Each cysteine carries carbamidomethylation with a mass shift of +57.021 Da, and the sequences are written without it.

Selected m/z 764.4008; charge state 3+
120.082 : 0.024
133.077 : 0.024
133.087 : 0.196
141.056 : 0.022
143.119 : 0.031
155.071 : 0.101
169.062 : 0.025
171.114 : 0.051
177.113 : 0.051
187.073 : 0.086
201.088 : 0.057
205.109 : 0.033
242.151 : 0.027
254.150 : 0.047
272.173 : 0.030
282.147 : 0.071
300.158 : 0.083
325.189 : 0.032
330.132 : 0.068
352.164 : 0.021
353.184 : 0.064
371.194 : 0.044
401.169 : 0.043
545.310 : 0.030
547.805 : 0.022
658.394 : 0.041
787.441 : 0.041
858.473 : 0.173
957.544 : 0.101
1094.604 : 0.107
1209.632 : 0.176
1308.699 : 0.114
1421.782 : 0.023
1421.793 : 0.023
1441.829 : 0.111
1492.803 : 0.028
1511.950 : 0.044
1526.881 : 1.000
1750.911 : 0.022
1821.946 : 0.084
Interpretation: EGLAVAEEALVDHVAELTATPR (confident, 99%)
PTMs: none; Formula: C99H163N27O35; Calculated mass: 2290.1805 Da; Explained intensity: 49%; Bond coverage: 15 of 21; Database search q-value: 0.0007; Observed mass: 2290.181 Da; Residues whose order the peaks leave open: E1-G2, E7-A9, T18-T20, P21-R22
Assigned peaks: 143.119 (int GL-28), 169.062 (b2-18), 171.114 (int GL), 187.073 (b2), 201.088 (int AE), 242.151 (int GLA), 272.173 (y2), 282.147 (b3-18), 300.158 (b3), 330.132 (int AEE), 352.164 (int VDH), 353.184 (b4-18), 371.194 (b4), 401.169 (int AEEA), 545.310 (y5), 547.805 (y10^2+), 658.394 (y6), 787.441 (y7), 858.473 (y8), 957.544 (y9), 1094.604 (y10), 1209.632 (y11), 1308.699 (y12), 1421.782 (y13), 1750.911 (y16), 1821.946 (y17)

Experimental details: Sample from Homo sapiens. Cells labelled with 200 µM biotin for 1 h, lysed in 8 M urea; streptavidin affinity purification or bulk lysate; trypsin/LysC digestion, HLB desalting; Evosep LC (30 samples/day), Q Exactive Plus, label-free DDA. The sample: strain: Jurkat clone E6-1; material: cells; medium: RPMI-1640 with 10% FBS. The enzyme used for digestion was trypsin. Peaks come from MaxQuant's processed lists, in which most multiply charged fragments are given as 1+.